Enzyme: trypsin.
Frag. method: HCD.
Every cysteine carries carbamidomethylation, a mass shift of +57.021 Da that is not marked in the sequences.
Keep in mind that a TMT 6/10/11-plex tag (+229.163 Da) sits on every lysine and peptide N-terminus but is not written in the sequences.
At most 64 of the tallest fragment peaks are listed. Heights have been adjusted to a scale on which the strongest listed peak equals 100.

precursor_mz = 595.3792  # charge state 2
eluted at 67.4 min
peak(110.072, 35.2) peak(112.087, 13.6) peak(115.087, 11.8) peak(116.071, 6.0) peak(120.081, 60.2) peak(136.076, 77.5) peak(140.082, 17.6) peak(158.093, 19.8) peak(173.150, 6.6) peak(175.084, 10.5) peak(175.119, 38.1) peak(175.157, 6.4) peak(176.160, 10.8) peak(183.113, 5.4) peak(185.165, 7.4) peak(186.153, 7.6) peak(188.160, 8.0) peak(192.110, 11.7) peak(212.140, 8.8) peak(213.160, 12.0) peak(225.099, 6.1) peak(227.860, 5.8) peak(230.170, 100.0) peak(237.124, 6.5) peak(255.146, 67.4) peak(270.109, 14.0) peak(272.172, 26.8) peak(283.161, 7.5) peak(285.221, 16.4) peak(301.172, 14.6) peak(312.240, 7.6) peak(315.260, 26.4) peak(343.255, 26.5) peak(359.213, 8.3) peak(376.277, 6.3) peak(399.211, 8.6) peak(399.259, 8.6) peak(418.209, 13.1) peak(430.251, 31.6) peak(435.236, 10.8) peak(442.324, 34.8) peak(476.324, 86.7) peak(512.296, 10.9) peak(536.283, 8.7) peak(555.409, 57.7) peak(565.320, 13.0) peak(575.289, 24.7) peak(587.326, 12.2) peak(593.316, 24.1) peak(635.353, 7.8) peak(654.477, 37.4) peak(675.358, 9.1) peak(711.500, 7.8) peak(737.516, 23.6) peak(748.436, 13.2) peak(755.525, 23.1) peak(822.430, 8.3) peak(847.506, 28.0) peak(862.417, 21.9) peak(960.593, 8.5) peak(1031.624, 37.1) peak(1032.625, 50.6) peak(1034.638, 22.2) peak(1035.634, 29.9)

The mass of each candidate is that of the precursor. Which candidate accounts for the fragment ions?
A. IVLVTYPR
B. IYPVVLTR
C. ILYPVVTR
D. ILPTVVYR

Candidate A. b and y ion matches: 12 for A, 3 for B, 3 for C and 3 for D.

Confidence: very high
Identified fragments: 112.087 (R-NH3 immonium), 136.076 (Y immonium), 158.093 (y1-NH3), 175.119 (y1), 230.170 (intact tag), 255.146 (y2-NH3), 272.172 (y2), 315.260 (a1), 343.255 (b1), 418.209 (y3-NH3), 435.236 (y3), 442.324 (b2), 536.283 (y4), 555.409 (b3), 635.353 (y5), 654.477 (b4), 737.516 (b5-H2O), 748.436 (y6), 755.525 (b5), 847.506 (y7)